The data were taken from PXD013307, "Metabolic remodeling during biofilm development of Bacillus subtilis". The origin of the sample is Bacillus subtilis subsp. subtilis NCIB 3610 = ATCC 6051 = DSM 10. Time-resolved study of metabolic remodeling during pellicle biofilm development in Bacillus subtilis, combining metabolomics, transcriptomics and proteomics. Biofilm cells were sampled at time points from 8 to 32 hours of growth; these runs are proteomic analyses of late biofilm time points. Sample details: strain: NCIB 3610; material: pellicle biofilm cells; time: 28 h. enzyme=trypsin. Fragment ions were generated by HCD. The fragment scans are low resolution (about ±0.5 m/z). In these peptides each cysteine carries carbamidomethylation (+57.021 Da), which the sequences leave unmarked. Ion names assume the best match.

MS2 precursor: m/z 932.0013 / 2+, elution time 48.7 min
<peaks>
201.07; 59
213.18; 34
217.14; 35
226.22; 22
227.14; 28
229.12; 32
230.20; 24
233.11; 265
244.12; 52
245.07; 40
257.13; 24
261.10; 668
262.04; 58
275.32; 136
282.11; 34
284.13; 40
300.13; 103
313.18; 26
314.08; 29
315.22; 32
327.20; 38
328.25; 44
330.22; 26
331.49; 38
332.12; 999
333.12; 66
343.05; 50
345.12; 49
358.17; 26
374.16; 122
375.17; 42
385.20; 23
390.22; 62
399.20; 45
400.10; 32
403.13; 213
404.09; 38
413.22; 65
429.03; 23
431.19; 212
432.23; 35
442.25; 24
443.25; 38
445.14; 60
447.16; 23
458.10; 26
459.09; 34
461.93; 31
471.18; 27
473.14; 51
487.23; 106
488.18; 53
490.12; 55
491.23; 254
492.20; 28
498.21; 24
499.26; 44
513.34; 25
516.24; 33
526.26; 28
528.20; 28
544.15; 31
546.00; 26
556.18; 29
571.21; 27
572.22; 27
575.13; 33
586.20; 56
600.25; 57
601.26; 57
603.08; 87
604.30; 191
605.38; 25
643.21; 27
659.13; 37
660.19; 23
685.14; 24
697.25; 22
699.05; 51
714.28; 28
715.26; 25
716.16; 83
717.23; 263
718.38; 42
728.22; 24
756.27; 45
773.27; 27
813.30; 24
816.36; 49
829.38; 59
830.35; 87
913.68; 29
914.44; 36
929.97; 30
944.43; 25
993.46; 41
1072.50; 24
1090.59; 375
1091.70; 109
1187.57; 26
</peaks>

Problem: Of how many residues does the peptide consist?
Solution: The peptide has 16 residues.

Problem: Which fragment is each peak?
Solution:
b3 332.12
b2 261.10
y9 1090.59
a2 233.11
y6 or y12 2+ 717.23
y4 491.23
a4 403.13
b4 431.19
y5 604.30
y2 275.32
y9 13C 1091.70
y10 2+ 603.08
y7 830.35
b4-H2O 413.22
y3 390.22
b7-NH3 756.27
b4 13C 432.23
a5 516.24
b5 544.15
b3-H2O 314.08
b5-H2O 526.26
y4 13C 492.20
b7 773.27
y5 13C 605.38
y2-H2O 257.13

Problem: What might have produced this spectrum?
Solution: {"MEAVLDNPYILITDKK": 0.99}

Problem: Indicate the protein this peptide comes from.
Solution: Chaperonin GroEL (groEL, P28598), residues 209 to 224 (other genes whose proteins hold it: 1).